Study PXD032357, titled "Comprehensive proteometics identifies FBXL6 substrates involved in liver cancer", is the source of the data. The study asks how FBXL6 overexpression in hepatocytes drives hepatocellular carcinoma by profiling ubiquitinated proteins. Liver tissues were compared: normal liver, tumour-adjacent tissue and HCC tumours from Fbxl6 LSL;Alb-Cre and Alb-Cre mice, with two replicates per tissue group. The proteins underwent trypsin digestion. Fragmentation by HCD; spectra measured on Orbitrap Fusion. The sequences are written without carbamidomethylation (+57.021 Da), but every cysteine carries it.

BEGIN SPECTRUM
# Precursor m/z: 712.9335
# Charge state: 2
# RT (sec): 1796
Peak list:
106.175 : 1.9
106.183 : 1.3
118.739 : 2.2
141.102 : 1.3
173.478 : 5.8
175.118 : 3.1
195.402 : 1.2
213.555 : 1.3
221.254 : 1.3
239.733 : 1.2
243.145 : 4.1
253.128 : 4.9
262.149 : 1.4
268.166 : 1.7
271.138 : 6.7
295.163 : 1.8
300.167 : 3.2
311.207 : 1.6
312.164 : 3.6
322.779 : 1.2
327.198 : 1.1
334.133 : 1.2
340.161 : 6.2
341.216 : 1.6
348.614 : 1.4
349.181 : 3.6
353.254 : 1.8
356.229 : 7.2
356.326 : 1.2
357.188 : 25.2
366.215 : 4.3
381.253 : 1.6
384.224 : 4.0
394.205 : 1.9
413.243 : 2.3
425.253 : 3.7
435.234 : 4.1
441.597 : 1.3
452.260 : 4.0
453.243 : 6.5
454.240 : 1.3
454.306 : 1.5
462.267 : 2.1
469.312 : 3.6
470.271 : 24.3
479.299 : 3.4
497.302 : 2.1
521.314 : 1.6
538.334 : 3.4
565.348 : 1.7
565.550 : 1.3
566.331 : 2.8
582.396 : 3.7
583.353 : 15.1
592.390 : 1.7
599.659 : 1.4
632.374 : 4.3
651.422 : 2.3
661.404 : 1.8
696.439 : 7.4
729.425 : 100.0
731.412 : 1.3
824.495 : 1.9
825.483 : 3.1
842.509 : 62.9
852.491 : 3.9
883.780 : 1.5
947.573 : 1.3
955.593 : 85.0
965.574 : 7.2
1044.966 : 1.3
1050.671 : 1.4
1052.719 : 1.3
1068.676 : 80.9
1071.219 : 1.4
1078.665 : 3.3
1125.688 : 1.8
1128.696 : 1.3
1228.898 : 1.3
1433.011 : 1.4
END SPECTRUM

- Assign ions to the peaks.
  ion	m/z
y1 +R	175.12
y2 +S	262.15
y3 +S	349.18
y4 +I	462.27
y6 +GL	632.37
y7 +P	729.43
y8 +L	842.51
y9 +I	955.59
y10 +L	1068.68
b2 +NK(gg)	357.19
b3 +L	470.27
b4 +I	583.35
b5 +L	696.44
y8-H2O	824.50
y8-NH3	825.48
y8-NH3^2	413.24
y10-H2O	1050.67
b2-NH3	340.16
b3-H2O	452.26
b3-NH3	453.24
b4-H2O	565.35
b4-NH3	566.33
internal-LPG	268.17
internal-K(gg)L	356.23
internal-K(gg)LI	469.31
internal-K(gg)LIL	582.40

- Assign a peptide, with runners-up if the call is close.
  {"NK(gg)LILPGLISSR": 0.99}

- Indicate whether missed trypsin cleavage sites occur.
  No missed cleavages.

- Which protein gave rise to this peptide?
  Selenium-binding protein 2 (Selenbp2, Q63836), residues 92 to 103; it is shared, with other genes numbering 1.